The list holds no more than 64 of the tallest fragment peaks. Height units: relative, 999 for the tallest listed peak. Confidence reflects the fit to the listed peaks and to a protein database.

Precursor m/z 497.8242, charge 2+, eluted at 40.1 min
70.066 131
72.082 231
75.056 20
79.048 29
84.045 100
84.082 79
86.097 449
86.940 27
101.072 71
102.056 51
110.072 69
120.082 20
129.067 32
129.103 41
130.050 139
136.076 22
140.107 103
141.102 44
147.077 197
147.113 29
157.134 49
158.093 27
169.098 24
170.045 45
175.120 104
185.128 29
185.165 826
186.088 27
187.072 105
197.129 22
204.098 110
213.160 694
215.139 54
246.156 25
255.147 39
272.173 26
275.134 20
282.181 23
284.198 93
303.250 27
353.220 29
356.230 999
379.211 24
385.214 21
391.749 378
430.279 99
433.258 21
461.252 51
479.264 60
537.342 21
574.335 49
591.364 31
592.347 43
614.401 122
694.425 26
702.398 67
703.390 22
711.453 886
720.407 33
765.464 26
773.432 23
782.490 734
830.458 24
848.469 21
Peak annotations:
175.120  y1 +R
246.156  y2 +A
430.279  y3 +K(prop)
614.401  y4 +K(prop)
711.453  y5 +P
356.230  y5(2+)
782.490  y6 +A
391.749  y6(2+)
213.160  b2 +VI
284.198  b3 +A
158.093  y1-17
694.425  y5-17
765.464  y6-17
185.165  a2
141.102  AP-28 internal
157.134  IA-28 internal
169.098  AP internal
185.128  IA internal
282.181  PK(prop) internal
353.220  APK(prop) internal
537.342  APK(prop)K(prop) internal
70.066  Imm-P
72.082  Imm-V
86.097  Imm-L/I
Ranked matches:
1. VIAPK(prop)K(prop)AR (fairly confident, 90%)
Mass error: +0.3 ppm | Intensity explained: 75% | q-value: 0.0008 | Observed mass: 993.634 Da | Residues the ladder does not order: V1-I2

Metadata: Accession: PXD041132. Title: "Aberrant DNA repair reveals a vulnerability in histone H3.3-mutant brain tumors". Species of origin: Homo sapiens. Recorded for this sample: strain: U2OS; material: cells (histone gel bands from total extract). The digest was prepared with trypsin. MS instrument: Q Exactive HF | fragmentation: HCD.